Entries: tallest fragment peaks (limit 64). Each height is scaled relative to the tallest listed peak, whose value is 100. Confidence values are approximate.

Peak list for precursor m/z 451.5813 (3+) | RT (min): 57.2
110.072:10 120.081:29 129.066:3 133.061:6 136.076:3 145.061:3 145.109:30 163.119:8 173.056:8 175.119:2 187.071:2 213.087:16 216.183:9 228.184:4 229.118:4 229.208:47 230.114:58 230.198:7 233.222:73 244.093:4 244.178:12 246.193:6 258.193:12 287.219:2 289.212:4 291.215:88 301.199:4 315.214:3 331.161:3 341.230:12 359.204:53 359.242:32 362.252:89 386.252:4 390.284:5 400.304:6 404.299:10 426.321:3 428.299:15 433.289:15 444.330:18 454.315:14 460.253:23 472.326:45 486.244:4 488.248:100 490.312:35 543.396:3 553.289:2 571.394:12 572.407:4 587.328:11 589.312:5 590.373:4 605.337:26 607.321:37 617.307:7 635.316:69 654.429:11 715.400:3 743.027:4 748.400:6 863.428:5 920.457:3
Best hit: [iTRAQ4plex]-VDEFLN[Deamidated]GAAK[iTRAQ4plex] - 0.99
Calculated mass: 1351.7227 Da | Bond coverage: 9 of 9 | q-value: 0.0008 | Precursor neutral mass: 1351.722 Da
Labelled peaks:
291.22 y1
362.25 y2
433.29 y3
490.31 y4
605.34 y5
244.18 b1
359.20 b2
488.25 b3
635.32 b4
748.40 b5
863.43 b6
920.46 b7
617.31 b4-H2O
216.18 a1
460.25 a3
607.32 a4
129.07 int(GA)
145.06 int(N[Deamidated]G-CO)
173.06 int(N[Deamidated]G)
229.12 int(LN[Deamidated])
244.09 int(N[Deamidated]GA)
120.08 imm. F
145.11 tag ion

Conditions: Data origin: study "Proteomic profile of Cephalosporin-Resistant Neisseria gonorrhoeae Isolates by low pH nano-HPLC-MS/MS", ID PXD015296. The origin of the sample is Neisseria gonorrhoeae. Conditions of this sample: material: cells; medium: GC agar; time: 20 h growth; extract: whole-cell lysate, tryptic peptides; itraq channels: reference strain ATCC 49226 (114) and three cephalosporin-resistant clinical isolates (115, 116, 117). The enzyme used for digestion was trypsin. The data come from Q Exactive.